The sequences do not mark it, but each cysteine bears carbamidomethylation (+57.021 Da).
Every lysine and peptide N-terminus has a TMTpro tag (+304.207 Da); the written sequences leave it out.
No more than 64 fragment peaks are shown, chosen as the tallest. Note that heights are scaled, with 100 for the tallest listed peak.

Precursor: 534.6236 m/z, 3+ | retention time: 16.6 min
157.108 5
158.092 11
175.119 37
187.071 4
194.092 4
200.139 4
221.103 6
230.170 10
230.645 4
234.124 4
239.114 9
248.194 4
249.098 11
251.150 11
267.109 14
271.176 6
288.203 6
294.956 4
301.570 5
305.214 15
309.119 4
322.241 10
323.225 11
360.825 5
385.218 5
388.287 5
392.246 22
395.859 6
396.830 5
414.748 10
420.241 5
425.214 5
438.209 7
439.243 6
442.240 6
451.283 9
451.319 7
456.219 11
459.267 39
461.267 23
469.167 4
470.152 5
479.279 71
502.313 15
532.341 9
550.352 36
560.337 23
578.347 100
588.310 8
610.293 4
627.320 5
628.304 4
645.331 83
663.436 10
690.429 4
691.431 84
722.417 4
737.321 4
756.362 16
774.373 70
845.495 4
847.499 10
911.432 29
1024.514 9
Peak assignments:
175.119 y1 +R
288.203 y2 +I
459.267 y4 +GN
588.310 y5 +E
645.331 y6 +G
774.373 y7 +E
911.432 y8 +H
456.219 y8++
1024.514 y9 +L
392.246 b1 +S
479.279 b2 +S
578.347 b3 +V
691.431 b4 +L
414.748 b5++ +H
157.108 y1-H2O
158.092 y1-NH3
271.176 y2-NH3
385.218 y3-NH3
442.240 y4-NH3
627.320 y6-H2O
628.304 y6-NH3
756.362 y7-H2O
461.267 b2-H2O
560.337 b3-H2O
451.283 a2
550.352 a3
663.436 a4
187.071 int. EG
239.114 int. HE-CO
249.098 int. HE-H2O
251.150 int. LH
267.109 int. HE
305.214 whole tag
Likeliest peptide: SSVLHEGEGNIR
Confidence: 0.99
Modified residues: only the fixed ones; Molecular formula: C61[13C]7H113N19[15N]2O23; Theoretical neutral mass: 1600.8494 Da; Share of listed intensity explained: 81%; Bond coverage: 10 of 11; Precursor neutral mass: 1600.849 Da

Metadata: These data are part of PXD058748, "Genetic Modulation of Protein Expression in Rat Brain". Source species: Rattus norvegicus. Sample details: material: whole brain. The protease here was trypsin. Spectra were recorded on Orbitrap Fusion using HCD fragmentation.